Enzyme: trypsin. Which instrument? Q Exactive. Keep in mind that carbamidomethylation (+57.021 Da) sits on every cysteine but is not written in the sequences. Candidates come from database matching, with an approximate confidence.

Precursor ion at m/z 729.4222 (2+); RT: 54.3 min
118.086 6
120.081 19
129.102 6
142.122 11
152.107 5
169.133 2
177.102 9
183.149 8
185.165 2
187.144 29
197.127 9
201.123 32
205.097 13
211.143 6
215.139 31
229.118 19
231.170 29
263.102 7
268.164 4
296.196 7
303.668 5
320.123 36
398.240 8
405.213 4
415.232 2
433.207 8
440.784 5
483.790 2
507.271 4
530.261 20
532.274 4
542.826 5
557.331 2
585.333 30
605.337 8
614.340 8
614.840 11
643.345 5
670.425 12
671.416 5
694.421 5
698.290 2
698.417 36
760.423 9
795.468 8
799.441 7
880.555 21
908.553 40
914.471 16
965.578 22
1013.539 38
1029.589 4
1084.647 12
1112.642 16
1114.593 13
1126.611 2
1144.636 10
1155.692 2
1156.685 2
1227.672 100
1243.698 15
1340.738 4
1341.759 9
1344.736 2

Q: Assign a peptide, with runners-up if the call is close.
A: LTVDRLPIGFDLV
Estimated confidence: 0.99

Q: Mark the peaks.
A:
| m/z | ion |
|---|---|
| 118.086 | y1+ |
| 231.170 | y2+ |
| 760.423 | y7+ |
| 1144.636 | y10+ |
| 1243.698 | y11+ |
| 1344.736 | y12+ |
| 215.139 | b2+ |
| 585.333 | b5+ |
| 698.417 | b6+ |
| 795.468 | b7+ |
| 398.240 | b7++ |
| 908.553 | b8+ |
| 965.578 | b9+ |
| 1112.642 | b10+ |
| 1227.672 | b11+ |
| 614.340 | b11++ |
| 1340.738 | b12+ |
| 532.274 | y5-H2O+ |
| 1126.611 | y10-H2O+ |
| 197.127 | b2-H2O+ |
| 296.196 | b3-H2O+ |
| 605.337 | b11-H2O++ |
| 187.144 | a2+ |
| 670.425 | a6+ |
| 880.555 | a8+ |
| 1084.647 | a10+ |
| 177.102 | internal GF-CO |
| 183.149 | internal LP-CO |
| 201.123 | internal TV |
| 205.097 | internal GF |
| 211.143 | internal LP |
| 229.118 | internal DL |
| 263.102 | internal FD |
| 268.164 | internal PIG |
| 320.123 | internal GFD |
| 415.232 | internal PIGF |
| 433.207 | internal IGFD |
| 530.261 | internal PIGFD |
| 643.345 | internal PIGFDL |
| 120.081 | imm. F |
| 614.840 | b11++ isotope |

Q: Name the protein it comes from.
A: Uncharacterized protein (WK57_22430, A0A105NE31, Burkholderia ubonensis), residues 51 to 63.